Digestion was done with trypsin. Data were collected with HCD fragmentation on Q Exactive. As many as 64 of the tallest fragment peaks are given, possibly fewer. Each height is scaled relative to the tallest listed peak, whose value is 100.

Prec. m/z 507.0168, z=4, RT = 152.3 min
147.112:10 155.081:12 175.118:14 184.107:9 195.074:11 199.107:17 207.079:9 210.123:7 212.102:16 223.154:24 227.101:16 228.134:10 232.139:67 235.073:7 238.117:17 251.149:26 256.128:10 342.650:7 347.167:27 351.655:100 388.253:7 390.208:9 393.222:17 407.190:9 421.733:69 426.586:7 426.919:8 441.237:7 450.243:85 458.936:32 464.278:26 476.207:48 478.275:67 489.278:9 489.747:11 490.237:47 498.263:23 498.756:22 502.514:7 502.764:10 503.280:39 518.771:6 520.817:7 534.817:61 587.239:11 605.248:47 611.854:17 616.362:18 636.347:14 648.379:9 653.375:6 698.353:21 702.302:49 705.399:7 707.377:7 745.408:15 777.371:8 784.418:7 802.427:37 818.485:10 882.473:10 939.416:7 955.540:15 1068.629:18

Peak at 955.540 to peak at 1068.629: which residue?
It works out to 113.089, which fits leucine or isoleucine (L/I) (residue mass 113.084).

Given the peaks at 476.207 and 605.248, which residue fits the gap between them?
The gap comes to 129.041. The residue that fits is glutamate (E), residue mass 129.043.

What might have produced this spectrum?
HILNLGHGILPGTPEEN(+0.98)GR
Chance of being right: 99%

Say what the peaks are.
  155.081 internal-PG
  175.118 y1
  199.107 internal-TP
  223.154 a2
  227.101 internal-PE
  228.134 internal-LN
  232.139 y2
  238.117 internal-PGT-H2O
  251.149 b2
  256.128 internal-PGT
  342.650 y6-H2O 2+
  347.167 y3
  351.655 y6 2+
  393.222 b7 2+
  421.733 b8 2+
  476.207 y4
  478.275 b4
  502.514 prec-H2O 4+
  502.764 prec-NH3 4+
  534.817 b10 2+
  587.239 y5-H2O
  605.248 y5
  611.854 b12 2+
  648.379 b6
  653.375 b13-H2O 2+
  702.302 y6
  939.416 y9-H2O
  955.540 b9
  1068.629 b10

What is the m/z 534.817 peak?
The signal at m/z 534.817 corresponds to b10 2+, namely the first 10 residues (HILNLGHGIL), charge 2+.

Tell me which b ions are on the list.
b2, b4, b6, b7, b8, b9, b10 and b12.